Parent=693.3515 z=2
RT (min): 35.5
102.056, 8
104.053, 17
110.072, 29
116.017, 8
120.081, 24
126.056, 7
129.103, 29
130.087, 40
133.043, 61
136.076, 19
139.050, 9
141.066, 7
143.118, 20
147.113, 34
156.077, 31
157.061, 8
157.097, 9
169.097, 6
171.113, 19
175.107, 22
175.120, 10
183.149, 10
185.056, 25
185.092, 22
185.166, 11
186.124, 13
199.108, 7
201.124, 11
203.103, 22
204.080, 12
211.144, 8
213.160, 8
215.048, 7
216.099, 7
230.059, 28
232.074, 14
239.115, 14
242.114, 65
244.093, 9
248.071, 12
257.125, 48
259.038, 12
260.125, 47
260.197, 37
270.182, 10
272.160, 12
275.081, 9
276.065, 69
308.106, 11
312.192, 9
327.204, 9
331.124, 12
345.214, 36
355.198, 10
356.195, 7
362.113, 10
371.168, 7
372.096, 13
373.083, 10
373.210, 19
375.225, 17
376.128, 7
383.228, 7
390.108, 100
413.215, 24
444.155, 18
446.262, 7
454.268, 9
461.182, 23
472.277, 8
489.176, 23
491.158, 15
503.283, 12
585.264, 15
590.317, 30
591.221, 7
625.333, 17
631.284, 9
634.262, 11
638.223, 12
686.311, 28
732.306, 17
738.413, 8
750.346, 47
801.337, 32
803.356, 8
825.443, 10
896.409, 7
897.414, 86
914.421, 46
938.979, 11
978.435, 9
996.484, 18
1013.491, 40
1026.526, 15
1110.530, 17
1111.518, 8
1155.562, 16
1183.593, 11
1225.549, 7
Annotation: 147.113 [y1 +K], 373.210 [y3 +PE], 472.277 [y4 +V], 686.311 [b6], 914.421 [b8 +VE], 1013.491 [b9 +V], 129.103 [y1-H2O], 130.087 [y1-NH3], 355.198 [y3-H2O], 454.268 [y4-H2O], 896.409 [b8-H2O], 102.056 [imm. E]
Peptide: KAEDQNVEVPEK - leaning, 65% or KAEDQNVVEPEK - doubtful, 10%
These differ by one swap of neighbours.
Measured neutral mass: 1384.688 Da
Another precursor seems to contribute: C(+57.02)DNVFC(+57.02)SGADLK/2 at m/z 693.30, with 260.197 [y2], 276.065 [b2], 375.225 [y3], 390.108 [b3], 446.262 [y4], 489.176 [b4], 503.283 [y5], 590.317 [y6], 750.346 [y7], 897.414 [y8], 996.484 [y9], 1110.530 [y10], 1225.549 [y11]

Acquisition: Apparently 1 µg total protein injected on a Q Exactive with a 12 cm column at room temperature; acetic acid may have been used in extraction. The enzyme used for digestion was trypsin. For these spectra the fragmentation method was HCD.